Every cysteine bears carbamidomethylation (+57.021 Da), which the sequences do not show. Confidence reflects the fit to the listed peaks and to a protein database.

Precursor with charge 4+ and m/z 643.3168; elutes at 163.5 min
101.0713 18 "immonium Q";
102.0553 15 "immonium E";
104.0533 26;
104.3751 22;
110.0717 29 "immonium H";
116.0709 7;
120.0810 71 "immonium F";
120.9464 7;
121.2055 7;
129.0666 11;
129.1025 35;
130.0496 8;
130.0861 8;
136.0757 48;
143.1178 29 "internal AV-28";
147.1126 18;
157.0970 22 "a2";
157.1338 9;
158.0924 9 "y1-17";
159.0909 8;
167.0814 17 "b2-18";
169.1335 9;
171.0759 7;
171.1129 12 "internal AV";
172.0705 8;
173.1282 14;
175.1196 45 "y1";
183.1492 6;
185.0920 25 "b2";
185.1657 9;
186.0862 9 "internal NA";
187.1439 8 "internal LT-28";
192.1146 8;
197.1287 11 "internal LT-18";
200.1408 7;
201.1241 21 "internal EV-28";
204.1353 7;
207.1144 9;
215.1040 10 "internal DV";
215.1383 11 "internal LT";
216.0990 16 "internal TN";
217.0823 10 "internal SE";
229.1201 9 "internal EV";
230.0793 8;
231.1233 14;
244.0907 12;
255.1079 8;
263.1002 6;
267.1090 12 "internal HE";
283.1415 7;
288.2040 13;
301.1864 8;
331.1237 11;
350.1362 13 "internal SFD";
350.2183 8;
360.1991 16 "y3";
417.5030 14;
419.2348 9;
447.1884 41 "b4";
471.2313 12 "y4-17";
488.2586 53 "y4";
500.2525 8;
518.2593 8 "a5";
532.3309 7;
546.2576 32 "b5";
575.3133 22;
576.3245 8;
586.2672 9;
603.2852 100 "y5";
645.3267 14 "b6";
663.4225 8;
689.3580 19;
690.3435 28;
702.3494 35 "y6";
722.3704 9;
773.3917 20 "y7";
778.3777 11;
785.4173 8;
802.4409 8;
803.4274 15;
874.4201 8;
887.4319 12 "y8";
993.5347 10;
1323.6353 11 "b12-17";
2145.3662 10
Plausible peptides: {"PSFDVVSEVDKHELTNAVDQANR": "99%"}
Mods: none
Elemental formula: C109H172N32O40
Monoisotopic mass: 2569.2409 Da
Intensity explained: 56%
Bond coverage: 11 of 22
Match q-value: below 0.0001
From protein: Nucleotide-binding protein BB1300 (BB1300, Q7WMU0)
Taxon: Bordetella bronchiseptica
Measured neutral mass: 2569.238 Da

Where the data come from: Sampled organism(s): Bordetella bronchiseptica. French press lysis; ultracentrifugation into soluble and insoluble fractions; short SDS-PAGE stacking, one gel slice per sample, in-gel trypsin digestion; nanoLC C18 500 mm, 170 min gradient; Q Exactive HCD top-15 DDA. Sample conditions: material: cells; medium: Stainer-Scholte medium. Proteins were proteolysed with trypsin. The experiment used Q Exactive as its mass spectrometer.